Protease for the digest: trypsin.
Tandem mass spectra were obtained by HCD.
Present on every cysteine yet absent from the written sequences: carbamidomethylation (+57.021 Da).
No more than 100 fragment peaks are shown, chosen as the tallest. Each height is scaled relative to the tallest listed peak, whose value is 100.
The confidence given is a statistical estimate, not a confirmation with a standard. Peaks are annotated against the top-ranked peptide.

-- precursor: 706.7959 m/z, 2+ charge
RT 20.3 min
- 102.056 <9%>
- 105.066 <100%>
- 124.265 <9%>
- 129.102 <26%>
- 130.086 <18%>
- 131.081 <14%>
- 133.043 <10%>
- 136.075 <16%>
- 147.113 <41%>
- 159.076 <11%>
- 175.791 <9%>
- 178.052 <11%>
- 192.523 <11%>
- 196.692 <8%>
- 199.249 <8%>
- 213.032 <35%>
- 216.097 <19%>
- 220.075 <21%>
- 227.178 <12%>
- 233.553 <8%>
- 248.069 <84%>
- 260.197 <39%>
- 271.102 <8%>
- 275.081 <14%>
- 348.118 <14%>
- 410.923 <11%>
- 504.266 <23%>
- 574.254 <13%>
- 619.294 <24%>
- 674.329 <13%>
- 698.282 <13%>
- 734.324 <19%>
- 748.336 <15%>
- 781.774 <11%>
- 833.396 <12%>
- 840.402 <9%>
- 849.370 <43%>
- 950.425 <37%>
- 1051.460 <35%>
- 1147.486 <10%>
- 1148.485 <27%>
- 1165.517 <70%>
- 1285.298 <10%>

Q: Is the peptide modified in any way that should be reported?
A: No.

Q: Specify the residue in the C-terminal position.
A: It is lysine (K).

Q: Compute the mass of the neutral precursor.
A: (m/z − 1.00728) × 2 = 1411.577 Da.

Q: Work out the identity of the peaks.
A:
mz,ion
147.113,y1 +K
260.197,y2 +L
504.266,y4 +ED
619.294,y5 +D
748.336,y6 +E
849.370,y7 +T
950.425,y8 +T
1165.517,y10 +NT
248.069,b2 +SC
129.102,y1-H2O
130.086,y1-NH3
1148.485,y10-NH3
574.254,y10-H2O 2+
220.075,a2
698.282,p-NH3 2+
216.097,internal-NT
275.081,internal-CN
102.056,immonium E
133.043,immonium C(cam)

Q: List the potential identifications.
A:
* SCNTTTEDEDLK (99%)

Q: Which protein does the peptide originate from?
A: Calcium/calmodulin-dependent protein kinase type II subunit gamma (CAMK2G, Q13555), residues 384 to 395.